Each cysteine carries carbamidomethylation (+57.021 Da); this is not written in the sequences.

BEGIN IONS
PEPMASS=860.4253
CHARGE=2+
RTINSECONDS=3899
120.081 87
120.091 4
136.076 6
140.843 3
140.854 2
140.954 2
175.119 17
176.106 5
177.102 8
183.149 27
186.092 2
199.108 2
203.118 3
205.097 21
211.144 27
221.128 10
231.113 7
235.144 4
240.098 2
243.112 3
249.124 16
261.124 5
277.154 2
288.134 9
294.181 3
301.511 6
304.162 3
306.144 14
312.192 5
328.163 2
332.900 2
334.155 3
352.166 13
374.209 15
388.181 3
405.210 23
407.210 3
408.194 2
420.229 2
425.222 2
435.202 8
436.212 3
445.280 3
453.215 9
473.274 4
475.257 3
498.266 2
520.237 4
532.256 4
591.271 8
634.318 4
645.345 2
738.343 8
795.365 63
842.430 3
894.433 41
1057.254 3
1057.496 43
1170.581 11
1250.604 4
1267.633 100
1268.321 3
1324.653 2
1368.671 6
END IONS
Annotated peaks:
1267.633 y11
120.081 Imm-F
795.365 y7
1057.496 y9
894.433 y8
183.149 int PL-CO
211.144 int PL
405.210 y3
205.097 b2
175.119 y1
249.124 int FT
374.209 int PLY
306.144 int GFT
352.166 b3
1170.581 y10
221.128 int FT-CO
288.134 int GFT-H2O
453.215 b4
177.102 a2
435.202 b4-H2O
591.271 y5
738.343 y6
231.113 int FT-H2O
1368.671 y12
136.076 Imm-Y
312.192 int TPL
634.318 y11 2+
520.237 y4
532.256 b5-H2O
473.274 int PLYV
1250.604 y11-NH3
475.257 int TPLY
294.181 int TPL-H2O
388.181 y3-NH3
334.155 b3-H2O
304.162 y2
425.222 a4
199.108 int TP
277.154 int LY
645.345 b6-H2O
Putative IDs:
1) FGFTPLYVGFADTER [99%]
Modified residues: none | Precursor neutral mass: 1718.836 Da

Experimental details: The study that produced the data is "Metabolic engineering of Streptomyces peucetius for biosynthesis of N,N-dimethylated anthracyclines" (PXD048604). Organism: Streptomyces peucetius subsp. caesius. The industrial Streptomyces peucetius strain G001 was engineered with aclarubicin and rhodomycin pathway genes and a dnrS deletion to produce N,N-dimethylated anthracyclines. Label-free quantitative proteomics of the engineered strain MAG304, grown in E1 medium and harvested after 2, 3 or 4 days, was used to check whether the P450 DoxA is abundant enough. Digestion: trypsin. Mass spectrometer Q Exactive HF, fragmentation HCD.